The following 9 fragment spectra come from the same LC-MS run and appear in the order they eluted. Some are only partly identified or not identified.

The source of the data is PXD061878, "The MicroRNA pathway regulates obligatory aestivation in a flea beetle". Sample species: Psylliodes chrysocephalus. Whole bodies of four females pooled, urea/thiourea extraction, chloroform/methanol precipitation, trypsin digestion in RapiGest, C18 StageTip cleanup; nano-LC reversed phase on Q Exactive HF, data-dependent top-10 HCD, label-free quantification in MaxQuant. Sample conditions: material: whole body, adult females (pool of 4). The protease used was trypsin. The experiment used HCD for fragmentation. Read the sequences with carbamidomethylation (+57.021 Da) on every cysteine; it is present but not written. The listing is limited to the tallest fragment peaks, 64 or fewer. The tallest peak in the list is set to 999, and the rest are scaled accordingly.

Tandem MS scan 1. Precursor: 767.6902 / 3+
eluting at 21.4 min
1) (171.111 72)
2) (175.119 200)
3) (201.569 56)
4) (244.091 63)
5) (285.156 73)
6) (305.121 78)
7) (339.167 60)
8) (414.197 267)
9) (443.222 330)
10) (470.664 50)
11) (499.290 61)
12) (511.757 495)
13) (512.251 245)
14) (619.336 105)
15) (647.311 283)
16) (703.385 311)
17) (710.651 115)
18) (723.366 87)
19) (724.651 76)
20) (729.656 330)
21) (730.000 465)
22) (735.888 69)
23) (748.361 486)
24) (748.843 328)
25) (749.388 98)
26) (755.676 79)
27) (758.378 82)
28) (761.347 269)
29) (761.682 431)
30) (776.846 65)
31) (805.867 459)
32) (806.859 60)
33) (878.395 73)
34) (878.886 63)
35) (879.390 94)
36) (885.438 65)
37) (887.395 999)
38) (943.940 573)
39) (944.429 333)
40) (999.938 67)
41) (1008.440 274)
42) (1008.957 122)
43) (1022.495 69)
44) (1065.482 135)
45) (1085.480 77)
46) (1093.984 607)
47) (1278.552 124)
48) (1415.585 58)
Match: IGNELYDSDRDHHETTLER picked at isotope +1
How sure: 99%
Elemental formula: C95H146N30O37; Monoisotopic mass: 2299.0465 Da
Fragment assignments: b2 at 171.111, y1 at 175.119, int NE at 244.091, b3 at 285.156, b4 at 414.197, y7²⁺ at 443.222, y8²⁺ at 511.757, y5 at 619.336, y10²⁺ at 647.311, y17³⁺ at 710.651, y18³⁺ at 729.656, y12²⁺ at 748.361, precursor-H2O³⁺ at 761.347, precursor-NH3³⁺ at 761.682, b13²⁺ at 776.846, y13²⁺ at 805.867, y14-H2O²⁺ at 878.395, y14-NH3²⁺ at 878.886, y14-NH3²⁺+i at 879.390, y7 at 885.438, y14²⁺ at 887.395, y15²⁺ at 943.940, y16-NH3²⁺ at 999.938, y16²⁺ at 1008.440, y8 at 1022.495, y17²⁺ at 1065.482, y18-NH3²⁺ at 1085.480, y18²⁺ at 1093.984, b11 at 1278.552

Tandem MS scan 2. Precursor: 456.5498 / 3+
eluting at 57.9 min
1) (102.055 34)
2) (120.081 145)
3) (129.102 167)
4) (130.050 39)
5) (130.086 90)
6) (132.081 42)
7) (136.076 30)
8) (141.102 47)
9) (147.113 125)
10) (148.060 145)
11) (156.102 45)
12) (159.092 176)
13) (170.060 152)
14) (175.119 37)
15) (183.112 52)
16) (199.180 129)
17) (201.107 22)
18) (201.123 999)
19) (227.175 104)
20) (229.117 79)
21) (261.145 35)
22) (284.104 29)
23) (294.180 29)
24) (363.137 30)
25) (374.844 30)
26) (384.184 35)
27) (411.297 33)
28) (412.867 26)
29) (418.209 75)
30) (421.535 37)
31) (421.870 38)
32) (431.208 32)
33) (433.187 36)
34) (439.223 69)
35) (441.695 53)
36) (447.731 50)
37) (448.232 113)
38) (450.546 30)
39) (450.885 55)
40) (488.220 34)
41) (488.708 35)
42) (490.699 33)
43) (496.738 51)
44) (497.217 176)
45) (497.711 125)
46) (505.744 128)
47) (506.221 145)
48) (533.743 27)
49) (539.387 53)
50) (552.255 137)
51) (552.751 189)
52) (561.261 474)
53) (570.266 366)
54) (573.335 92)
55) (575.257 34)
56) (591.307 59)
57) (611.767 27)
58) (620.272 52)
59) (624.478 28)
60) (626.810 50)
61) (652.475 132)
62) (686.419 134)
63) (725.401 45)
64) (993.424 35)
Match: DIEDLELNLQK with a calcium ion in place of two protons (+37.947 Da) (unlocalised)
How sure: 90%
Fragment assignments: imm. E at 102.055, y1-H2O at 129.102, y1-NH3 at 130.086, y1 at 147.113, a2 at 201.123, b2 at 229.117, y10³⁺ at 418.209, y7-H2O²⁺ at 439.223, y7²⁺ at 448.232, precursor-H2O³⁺ at 450.546, y8-H2O²⁺ at 496.738, y8²⁺ at 505.744, y9-H2O²⁺ at 561.261, y9²⁺ at 570.266, y10²⁺ at 626.810

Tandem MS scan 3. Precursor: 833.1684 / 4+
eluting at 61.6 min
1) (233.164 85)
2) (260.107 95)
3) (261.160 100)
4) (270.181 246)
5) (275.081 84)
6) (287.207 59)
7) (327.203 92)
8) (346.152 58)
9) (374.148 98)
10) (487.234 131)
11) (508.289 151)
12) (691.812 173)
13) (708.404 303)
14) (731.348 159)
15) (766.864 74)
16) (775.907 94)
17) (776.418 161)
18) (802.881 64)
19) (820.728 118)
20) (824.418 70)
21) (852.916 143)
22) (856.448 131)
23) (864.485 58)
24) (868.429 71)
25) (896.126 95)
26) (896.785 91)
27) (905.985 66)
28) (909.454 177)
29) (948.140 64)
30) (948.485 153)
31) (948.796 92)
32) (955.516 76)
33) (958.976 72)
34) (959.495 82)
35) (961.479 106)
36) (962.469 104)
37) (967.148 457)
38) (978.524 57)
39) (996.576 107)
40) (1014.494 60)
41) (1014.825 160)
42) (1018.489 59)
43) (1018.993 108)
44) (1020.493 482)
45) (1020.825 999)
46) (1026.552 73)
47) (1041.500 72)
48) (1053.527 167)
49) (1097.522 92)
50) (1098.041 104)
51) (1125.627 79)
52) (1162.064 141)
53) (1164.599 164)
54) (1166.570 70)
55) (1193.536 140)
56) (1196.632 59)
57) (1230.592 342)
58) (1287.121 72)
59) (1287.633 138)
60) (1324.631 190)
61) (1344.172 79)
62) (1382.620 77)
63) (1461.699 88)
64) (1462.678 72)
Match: GLVCGGVLIHENYVLTAAHCGENGVSISFVR picked at isotope +1
How sure: 95%
Elemental formula: C145H230N42O44S2; Monoisotopic mass: 3327.6493 Da
Fragment assignments: int VC at 260.107, b3 at 270.181, int CGG at 275.081, int GGVL at 327.203, int VCGG at 374.148, b5 at 487.234, y4 at 508.289, y6 at 708.404, y13²⁺ at 731.348, y14²⁺ at 766.864, y22³⁺ at 820.728, y16²⁺ at 852.916, y8 at 864.485, y24³⁺ at 896.126, y17²⁺ at 909.454, y26³⁺ at 948.140, y18²⁺ at 958.976, y27³⁺ at 967.148, y9 at 978.524, y28³⁺ at 1020.493, y28³⁺+i at 1020.825, y29³⁺ at 1053.527, y20²⁺ at 1097.522, y21²⁺ at 1162.064, y11 at 1164.599, y22²⁺ at 1230.592, y23²⁺ at 1287.121, y23²⁺+i at 1287.633, y12 at 1324.631, y13 at 1461.699

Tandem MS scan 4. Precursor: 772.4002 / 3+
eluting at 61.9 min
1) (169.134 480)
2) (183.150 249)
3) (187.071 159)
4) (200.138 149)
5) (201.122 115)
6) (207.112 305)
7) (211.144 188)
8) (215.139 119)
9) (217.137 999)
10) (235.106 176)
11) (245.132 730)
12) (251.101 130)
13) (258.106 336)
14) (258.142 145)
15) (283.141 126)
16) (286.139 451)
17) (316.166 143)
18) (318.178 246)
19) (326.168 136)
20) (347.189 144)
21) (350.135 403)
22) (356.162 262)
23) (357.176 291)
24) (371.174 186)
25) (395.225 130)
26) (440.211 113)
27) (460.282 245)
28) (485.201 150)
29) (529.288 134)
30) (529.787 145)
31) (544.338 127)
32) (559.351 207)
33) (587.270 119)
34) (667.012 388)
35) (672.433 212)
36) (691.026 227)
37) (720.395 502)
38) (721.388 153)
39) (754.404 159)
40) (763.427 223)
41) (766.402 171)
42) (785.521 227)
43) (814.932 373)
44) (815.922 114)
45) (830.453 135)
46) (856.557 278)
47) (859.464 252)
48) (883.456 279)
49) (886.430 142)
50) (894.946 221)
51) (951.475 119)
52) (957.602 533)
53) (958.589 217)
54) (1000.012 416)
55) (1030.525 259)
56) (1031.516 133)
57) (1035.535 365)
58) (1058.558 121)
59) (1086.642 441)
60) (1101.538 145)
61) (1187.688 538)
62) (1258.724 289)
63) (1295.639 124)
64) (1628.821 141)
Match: IMAPICPHVAEHVWELIGNK picked at isotope +1
How sure: 90%
Elemental formula: C105H164N28O27S2; Monoisotopic mass: 2313.1762 Da
Fragment assignments: a2 at 217.137, b2 at 245.132, b3 at 316.166, y3 at 318.178, int PIC at 371.174, y5 at 544.338, y17³⁺ at 667.012, y13²⁺ at 766.402, y14²⁺ at 814.932, y7 at 859.464, y15-NH3²⁺ at 886.430, y15²⁺ at 894.946, y16²⁺ at 951.475, y17²⁺ at 1000.012, y18²⁺ at 1035.535

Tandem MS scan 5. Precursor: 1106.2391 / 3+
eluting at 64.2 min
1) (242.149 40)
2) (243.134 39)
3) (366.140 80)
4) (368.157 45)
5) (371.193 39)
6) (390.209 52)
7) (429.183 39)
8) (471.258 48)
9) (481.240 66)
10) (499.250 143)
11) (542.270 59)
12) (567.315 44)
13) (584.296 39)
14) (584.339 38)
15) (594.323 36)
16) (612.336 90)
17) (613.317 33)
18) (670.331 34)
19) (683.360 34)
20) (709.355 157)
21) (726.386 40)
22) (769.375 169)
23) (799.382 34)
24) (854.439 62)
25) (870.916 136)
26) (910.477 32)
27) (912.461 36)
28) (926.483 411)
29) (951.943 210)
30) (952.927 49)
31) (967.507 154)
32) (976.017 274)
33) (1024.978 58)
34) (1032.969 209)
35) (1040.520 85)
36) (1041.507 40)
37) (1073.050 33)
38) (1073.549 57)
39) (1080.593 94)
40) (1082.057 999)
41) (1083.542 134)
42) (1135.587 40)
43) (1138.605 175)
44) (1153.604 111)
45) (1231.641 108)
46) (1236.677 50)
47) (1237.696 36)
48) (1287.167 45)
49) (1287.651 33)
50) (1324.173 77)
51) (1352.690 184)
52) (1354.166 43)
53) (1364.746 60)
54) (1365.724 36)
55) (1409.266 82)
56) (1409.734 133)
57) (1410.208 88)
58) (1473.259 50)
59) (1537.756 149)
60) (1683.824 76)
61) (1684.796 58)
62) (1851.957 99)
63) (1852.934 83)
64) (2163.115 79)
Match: none found

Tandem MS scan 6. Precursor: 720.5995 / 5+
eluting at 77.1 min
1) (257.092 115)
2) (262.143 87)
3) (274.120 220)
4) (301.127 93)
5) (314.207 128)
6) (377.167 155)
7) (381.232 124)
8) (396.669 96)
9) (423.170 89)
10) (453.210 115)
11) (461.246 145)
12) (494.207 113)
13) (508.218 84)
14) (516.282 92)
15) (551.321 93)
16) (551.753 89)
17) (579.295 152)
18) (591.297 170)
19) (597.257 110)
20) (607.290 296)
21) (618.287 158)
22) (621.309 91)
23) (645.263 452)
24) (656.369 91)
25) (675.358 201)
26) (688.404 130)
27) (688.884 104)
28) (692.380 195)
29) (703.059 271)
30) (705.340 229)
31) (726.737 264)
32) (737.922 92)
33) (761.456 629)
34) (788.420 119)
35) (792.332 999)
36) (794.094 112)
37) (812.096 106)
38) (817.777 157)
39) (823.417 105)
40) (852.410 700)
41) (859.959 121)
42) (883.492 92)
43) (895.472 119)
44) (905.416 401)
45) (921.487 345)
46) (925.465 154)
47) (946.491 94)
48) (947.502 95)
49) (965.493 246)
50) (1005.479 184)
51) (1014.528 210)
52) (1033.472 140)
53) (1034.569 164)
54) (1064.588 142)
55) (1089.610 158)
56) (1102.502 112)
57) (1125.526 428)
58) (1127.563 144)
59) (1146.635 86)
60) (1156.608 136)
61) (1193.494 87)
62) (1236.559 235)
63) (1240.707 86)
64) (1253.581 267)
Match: WSPNDVLLHTLPLHHVHGIVNALLCPLYIGAK picked at isotope +1
How sure: 85%
Elemental formula: C168H261N45O41S; Monoisotopic mass: 3596.9442 Da
Fragment assignments: b2 at 274.120, y7²⁺ at 381.232, y8²⁺ at 461.246, y5 at 551.321, y7 at 761.456, b21³⁺ at 794.094, b22³⁺ at 817.777, y8 at 921.487, y9 at 1034.569

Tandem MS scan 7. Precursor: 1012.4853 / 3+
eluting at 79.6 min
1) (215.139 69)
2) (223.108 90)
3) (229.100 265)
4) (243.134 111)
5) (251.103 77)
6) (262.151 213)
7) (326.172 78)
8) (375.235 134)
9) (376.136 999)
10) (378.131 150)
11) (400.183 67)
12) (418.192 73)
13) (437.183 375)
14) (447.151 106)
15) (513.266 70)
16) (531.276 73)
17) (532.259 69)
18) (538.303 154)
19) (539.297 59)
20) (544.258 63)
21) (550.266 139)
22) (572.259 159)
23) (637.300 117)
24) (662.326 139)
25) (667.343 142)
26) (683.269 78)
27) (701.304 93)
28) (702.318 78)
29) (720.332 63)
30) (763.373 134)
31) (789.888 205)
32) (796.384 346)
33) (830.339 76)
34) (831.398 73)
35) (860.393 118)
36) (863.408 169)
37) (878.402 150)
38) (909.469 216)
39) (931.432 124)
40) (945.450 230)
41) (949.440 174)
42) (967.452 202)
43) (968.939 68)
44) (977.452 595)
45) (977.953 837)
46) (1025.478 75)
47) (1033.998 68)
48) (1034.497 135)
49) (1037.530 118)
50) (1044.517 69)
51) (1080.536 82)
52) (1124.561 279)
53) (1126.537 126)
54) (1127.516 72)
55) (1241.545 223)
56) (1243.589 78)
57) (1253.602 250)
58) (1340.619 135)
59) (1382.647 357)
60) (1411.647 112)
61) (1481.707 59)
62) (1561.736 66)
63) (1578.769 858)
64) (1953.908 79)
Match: SYWLSTSAAIPMM(ox)PVEESQIEEYISR picked at isotope +2
How sure: 90%
Competing matches: SYWLSTSAAIPM(ox)MPVEESQIEEYISR picked at isotope +2 - 10%
Positional isomers that this scan does not fully resolve.
Elemental formula: C134H205N31O45S2; Monoisotopic mass: 3032.4147 Da
Fragment assignments (first sequence): int IE-CO at 215.139, a2 at 223.108, int PM at 229.100, int IE at 243.134, b2 at 251.103, y2 at 262.151, int PVE at 326.172, y3 at 375.235, int PMM(ox) at 376.136, b3 at 437.183, b4-H2O at 532.259, y4 at 538.303, b4 at 550.266, int PMM(ox)PV at 572.259, b5 at 637.300, y5 at 667.343, int PMM(ox)PVE at 701.304, b6-H2O at 720.332, y13²⁺ at 789.888, y6 at 796.384, y14²⁺ at 863.408, b8-H2O at 878.402, y7 at 909.469, y16-CH4SO²⁺ at 945.450, b9-H2O at 949.440, b9 at 967.452, y16-NH3²⁺ at 968.939, y16²⁺ at 977.452, y16²⁺+i at 977.953, y17-NH3²⁺ at 1025.478, y17²⁺ at 1033.998, y17²⁺+i at 1034.497, y8 at 1037.530, b10 at 1080.536, y9 at 1124.561, y10 at 1253.602, y11 at 1382.647, y12 at 1481.707, y13-NH3 at 1561.736, y13 at 1578.769, y16 at 1953.908

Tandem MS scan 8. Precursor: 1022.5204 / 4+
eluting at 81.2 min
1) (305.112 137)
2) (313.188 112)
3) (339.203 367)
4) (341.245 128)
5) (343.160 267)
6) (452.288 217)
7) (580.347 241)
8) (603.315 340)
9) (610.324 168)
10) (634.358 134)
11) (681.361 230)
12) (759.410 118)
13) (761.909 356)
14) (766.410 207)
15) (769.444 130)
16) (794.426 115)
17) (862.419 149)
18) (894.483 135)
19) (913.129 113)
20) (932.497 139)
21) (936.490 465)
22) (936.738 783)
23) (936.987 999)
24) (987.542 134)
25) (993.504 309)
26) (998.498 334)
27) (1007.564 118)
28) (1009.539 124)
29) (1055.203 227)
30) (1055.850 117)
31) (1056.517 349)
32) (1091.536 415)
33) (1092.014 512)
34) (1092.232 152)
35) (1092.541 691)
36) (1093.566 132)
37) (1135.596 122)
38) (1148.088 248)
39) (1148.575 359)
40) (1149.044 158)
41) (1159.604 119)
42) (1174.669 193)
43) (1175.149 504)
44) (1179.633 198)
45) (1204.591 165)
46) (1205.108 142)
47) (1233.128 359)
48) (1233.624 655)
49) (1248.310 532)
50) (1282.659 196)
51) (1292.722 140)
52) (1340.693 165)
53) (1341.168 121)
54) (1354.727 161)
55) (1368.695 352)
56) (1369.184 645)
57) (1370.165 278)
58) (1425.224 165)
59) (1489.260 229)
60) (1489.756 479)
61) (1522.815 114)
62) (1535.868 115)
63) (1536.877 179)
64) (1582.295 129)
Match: DNLPGLAIQWGAIGDVGLLADTQEDHRELEVGGTLQQR picked at isotope +2
How sure: 50%
Competing matches: DNLPGLAIQ(deam)WGAIGDVGLLADTQEDHRELEVGGTLQQR picked at isotope +1 - 40%
The 1 Da shift has two readings: isotope or deamidation.
Fragment assignments (first sequence): int AIQ at 313.188, int PGLA at 339.203, b3 at 343.160, int PGLAI at 452.288, int PGLAIQ at 580.347, b6 at 610.324, b7 at 681.361, y7 at 759.410, y13²⁺ at 761.909, y35⁴⁺ at 936.490, y35⁴⁺+i at 936.738, y35⁴⁺+2i at 936.987, y17²⁺ at 998.498, y29³⁺ at 1055.203, y19²⁺ at 1091.536, y31³⁺ at 1135.596, y20²⁺ at 1148.088, b11-NH3 at 1148.575, y22²⁺ at 1233.128, y22²⁺+i at 1233.624, y35³⁺ at 1248.310, y23²⁺ at 1282.659, y25²⁺ at 1368.695, y26²⁺ at 1425.224, y28²⁺ at 1489.260, y28²⁺+i at 1489.756, y13 at 1522.815, y29²⁺ at 1582.295

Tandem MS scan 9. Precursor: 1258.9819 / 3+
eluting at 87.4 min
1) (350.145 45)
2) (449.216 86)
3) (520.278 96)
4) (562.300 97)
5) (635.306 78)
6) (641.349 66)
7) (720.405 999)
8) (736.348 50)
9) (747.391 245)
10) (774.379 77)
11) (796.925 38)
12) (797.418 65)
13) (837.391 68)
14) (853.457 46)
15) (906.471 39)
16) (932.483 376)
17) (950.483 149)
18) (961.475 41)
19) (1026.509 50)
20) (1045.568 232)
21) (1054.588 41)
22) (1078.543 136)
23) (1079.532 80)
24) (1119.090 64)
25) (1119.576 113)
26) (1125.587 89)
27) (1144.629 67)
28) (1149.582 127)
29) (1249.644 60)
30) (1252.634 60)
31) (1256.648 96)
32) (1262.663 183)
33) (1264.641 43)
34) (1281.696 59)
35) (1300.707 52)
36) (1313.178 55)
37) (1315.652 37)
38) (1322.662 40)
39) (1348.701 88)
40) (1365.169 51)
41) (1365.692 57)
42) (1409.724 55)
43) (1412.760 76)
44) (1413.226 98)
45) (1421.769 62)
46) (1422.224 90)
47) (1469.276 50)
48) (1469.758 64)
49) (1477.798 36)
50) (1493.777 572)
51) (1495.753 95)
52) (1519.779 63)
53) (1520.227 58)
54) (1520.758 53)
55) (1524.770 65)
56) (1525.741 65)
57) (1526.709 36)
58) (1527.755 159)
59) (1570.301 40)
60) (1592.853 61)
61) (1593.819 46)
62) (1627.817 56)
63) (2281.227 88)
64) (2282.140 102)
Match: KLYDDTTLQAIFDSLNTELVPDHVLPDPSITFR picked at isotope +1
How sure: 99%
Elemental formula: C171H265N41O55; Monoisotopic mass: 3772.9200 Da
Fragment assignments: int PDH at 350.145, int VPDH at 449.216, b4 at 520.278, int PDHVL at 562.300, b5 at 635.306, y11²⁺ at 641.349, y6 at 720.405, b6 at 736.348, y13²⁺ at 747.391, y14²⁺ at 796.925, b7 at 837.391, y15²⁺ at 853.457, y8 at 932.483, b8 at 950.483, b17-H2O²⁺ at 961.475, b18-NH3²⁺ at 1026.509, y9 at 1045.568, b9 at 1078.543, y20²⁺ at 1125.587, y10 at 1144.629, b10 at 1149.582, precursor-H2O³⁺ at 1252.634, y22²⁺ at 1256.648, b11 at 1262.663, y11 at 1281.696, y23²⁺ at 1313.178, b23²⁺ at 1315.652, y24²⁺ at 1348.701, b24²⁺ at 1365.169, b12 at 1409.724, b25-NH3²⁺ at 1413.226, y26²⁺ at 1469.276, y13 at 1493.777, y27²⁺ at 1519.779, b13 at 1524.770, b27²⁺ at 1527.755, y28²⁺ at 1570.301, y14 at 1592.853, y29²⁺ at 1627.817